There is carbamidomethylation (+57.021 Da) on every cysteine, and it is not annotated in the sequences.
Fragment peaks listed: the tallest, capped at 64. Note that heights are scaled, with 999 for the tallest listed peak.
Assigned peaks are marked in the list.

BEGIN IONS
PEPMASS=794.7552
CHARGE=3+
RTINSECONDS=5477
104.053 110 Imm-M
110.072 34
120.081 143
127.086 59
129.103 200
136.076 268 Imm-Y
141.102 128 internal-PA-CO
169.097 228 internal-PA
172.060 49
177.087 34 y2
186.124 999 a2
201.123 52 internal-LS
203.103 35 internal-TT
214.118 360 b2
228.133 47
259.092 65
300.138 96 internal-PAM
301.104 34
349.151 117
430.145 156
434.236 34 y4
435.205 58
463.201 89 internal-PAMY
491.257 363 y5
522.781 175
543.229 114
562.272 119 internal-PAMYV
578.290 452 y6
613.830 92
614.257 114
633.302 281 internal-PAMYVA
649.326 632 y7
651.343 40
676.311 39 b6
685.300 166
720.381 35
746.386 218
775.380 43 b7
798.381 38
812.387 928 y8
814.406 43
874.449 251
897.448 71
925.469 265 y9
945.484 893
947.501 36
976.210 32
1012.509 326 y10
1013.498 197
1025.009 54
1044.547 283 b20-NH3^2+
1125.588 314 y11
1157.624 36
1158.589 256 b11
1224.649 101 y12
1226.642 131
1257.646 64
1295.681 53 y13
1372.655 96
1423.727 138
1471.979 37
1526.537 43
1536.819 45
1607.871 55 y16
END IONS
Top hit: NVPAMYVAIQAVLSLYASGRTTG
Probability correct: 99%
Modified residues: none
Calculated monoisotopic mass: 2381.2413 Da
Explained intensity: 63%
Measured neutral mass: 2381.244 Da

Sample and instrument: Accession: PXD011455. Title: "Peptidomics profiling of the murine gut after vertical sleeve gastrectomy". Source organism: Mus musculus. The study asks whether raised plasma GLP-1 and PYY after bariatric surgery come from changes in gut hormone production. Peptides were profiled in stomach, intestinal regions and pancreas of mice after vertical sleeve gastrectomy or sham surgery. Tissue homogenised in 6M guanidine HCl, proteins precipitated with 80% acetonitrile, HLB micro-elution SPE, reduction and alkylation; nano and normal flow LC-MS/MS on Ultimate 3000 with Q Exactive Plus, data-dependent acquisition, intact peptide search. Conditions of this sample: extract: 80% acetonitrile supernatant, HLB solid phase extraction, reduced and alkylated peptides. The peptides were not produced by a protease digestion step.